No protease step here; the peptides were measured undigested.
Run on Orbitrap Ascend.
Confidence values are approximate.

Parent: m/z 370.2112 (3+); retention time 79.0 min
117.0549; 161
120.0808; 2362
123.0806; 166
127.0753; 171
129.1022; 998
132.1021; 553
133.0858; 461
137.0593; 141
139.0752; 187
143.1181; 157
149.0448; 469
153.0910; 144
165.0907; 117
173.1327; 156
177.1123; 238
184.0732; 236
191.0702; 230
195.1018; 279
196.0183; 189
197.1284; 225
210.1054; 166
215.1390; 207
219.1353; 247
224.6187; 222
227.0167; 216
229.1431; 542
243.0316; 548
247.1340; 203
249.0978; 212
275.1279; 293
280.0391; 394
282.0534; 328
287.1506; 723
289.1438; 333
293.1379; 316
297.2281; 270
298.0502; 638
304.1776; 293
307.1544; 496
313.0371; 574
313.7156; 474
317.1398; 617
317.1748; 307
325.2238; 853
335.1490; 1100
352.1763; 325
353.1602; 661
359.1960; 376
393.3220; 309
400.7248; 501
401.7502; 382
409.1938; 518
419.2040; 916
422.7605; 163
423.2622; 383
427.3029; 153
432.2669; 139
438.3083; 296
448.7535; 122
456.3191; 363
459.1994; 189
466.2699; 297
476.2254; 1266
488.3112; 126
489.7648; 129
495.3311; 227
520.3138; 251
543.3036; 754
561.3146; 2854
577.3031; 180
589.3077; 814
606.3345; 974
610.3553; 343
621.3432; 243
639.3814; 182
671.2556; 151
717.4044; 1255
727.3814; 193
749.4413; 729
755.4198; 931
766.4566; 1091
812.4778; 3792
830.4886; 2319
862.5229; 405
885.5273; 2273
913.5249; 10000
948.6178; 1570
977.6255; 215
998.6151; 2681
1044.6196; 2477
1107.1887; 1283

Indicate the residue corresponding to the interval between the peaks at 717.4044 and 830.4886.
The peaks are 113.0842 apart, matching leucine or isoleucine (L/I) with residue mass 113.0841.

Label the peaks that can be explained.
y1 = 132.10; y4 = 520.31; b2 = 304.18; b3 = 419.20; b3^2 = 210.11; b4 = 476.23; b5 = 589.31; b6 = 717.40; b7 = 830.49; y2-CH4SO = 215.14; y4-CH4SO = 456.32; b2-NH3 = 287.15; b4-NH3 = 459.20; b7-H2O = 812.48; b8-CH4SO = 913.52; a5 = 561.31; imm. F = 120.08

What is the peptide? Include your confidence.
{"FRDGLKLM[Oxidation]L": "99%"}

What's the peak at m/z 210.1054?
mz=210.1054; ion=b3^2; description=the first 3 residues (FRD), charge 2+

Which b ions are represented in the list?
b2, b3, b4, b5, b6 and b7.

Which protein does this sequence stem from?
Alpha-actinin-1 (ACTN1, P12814), residues 59 to 67; the same sequence is also encoded elsewhere (other genes: 1).